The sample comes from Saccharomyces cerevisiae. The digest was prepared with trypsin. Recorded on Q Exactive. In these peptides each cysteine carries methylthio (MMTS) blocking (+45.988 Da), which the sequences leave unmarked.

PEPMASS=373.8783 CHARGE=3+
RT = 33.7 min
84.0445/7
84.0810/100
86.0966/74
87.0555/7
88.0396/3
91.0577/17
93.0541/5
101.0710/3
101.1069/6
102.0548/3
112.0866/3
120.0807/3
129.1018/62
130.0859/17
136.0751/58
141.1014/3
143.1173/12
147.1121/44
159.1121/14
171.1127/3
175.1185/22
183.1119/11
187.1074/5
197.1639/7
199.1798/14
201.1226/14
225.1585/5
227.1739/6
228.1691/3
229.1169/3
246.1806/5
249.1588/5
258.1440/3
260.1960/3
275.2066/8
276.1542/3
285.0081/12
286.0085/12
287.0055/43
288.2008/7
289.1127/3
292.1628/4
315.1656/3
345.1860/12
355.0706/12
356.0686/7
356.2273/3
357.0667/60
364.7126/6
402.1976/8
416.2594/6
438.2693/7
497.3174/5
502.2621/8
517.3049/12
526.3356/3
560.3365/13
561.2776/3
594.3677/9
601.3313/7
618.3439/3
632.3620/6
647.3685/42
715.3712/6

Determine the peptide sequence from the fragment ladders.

The precursor's neutral mass is 1118.613 Da, given m/z 373.8783 and charge 3+.

Starting from water plus a proton (19.018), the y series reads from the C-terminus:
y1 147.1121: +128.0943 = K
y2 275.2066: +128.0945 = K
y3 438.2693: +163.0627 = Y
y4 601.3313: +163.0620 = Y
y5 715.3712: +114.0399 = N
From the last y ion to the whole peptide (MH+): 404.25 = a gap of unknown composition

Together the steps give <gap 404.25>NYYKK, with each open stretch written as its mass.

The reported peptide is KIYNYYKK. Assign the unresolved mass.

KIY accounts for the 404.25 gap (calc. 404.242).
Peptide mass: 1118.612 Da (calculated).

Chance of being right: 0.99
Annotation:
y1: 147.1121
y2: 275.2066
y3: 438.2693
y4: 601.3313
y5: 715.3712
y1-H2O: 129.1018
y1-NH3: 130.0859
b2-NH3: 225.1585
b4-NH3: 502.2621
a1: 101.1069
immonium K-NH3: 84.0810
immonium L/I: 86.0966
immonium N: 87.0555
immonium Y: 136.0751